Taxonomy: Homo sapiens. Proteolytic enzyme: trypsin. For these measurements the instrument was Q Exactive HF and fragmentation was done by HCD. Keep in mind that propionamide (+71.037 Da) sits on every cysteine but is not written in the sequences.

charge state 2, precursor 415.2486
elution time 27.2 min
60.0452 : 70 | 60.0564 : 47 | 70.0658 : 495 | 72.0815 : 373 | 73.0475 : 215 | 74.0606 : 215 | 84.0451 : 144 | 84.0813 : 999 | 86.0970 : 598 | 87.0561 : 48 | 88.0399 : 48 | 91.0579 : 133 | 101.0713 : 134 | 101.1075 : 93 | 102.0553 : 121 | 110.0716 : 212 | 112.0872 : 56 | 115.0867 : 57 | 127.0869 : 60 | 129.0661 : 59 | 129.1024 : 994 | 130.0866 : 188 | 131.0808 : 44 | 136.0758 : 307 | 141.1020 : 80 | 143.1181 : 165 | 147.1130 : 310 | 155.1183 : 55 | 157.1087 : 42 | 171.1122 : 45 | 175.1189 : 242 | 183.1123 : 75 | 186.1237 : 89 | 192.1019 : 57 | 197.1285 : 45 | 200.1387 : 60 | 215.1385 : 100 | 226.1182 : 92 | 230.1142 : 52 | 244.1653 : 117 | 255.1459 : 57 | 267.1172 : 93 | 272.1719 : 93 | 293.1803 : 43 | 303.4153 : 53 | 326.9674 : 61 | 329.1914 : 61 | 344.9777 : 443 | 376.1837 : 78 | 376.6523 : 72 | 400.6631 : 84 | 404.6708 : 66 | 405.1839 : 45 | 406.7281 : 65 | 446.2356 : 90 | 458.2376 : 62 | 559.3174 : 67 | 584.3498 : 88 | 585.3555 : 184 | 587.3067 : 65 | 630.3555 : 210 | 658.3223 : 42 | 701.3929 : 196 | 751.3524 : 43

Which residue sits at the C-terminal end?
It is arginine (R).

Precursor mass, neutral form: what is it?
Multiplying (m/z − 1.00728) by 2 gives a neutral mass of 828.483 Da.

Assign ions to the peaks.
175.1189	y1
272.1719	y2
446.2356	y4
559.3174	y5
630.3555	y6
701.3929	y7
200.1387	b2
157.1087	y1-H2O
255.1459	y2-NH3
183.1123	b2-NH3
101.1075	a1
60.0452	imm S
70.0658	imm P
84.0813	imm K-NH3
86.0970	imm L/I
112.0872	imm R-NH3

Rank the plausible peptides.
1. KAALSSPR (prob. 99%)

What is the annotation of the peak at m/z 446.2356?
m/z 446.2356: y4, the last 4 residues (SSPR), charge 1+.

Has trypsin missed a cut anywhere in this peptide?
No cut occurred after K1, so the count is 1.